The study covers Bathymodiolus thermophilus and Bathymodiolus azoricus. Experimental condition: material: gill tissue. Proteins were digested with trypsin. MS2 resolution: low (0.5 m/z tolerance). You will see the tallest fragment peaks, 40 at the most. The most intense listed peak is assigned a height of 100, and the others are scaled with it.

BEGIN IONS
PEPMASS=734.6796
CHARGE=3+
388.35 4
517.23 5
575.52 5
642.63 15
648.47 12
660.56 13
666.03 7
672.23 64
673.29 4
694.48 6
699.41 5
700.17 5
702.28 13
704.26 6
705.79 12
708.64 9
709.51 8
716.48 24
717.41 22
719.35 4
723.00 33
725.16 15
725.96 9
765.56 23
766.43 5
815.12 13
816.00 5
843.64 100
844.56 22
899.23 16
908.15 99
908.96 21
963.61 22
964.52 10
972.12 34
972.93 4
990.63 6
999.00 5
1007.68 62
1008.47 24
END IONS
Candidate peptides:
1. STAQEGVNAITHSSDEDNAKK 99%
Mods: none
Molecular formula: C88H144N28O38
Explained intensity: 57%
Order taken from the database: A9-D15, E16-K21
Assignments: [(843.64, "y16(2+)"), (908.15, "y17(2+)"), (672.23, "y19(3+)"), (1007.68, "y19(2+)"), (972.12, "y18(2+)"), (765.56, "y14(2+)"), (815.12, "y15(2+)"), (705.79, "y20(3+)"), (708.64, "y13(2+)"), (704.26, "y6"), (517.23, "b5"), (699.41, "y13-H2O(2+)"), (388.35, "b4")]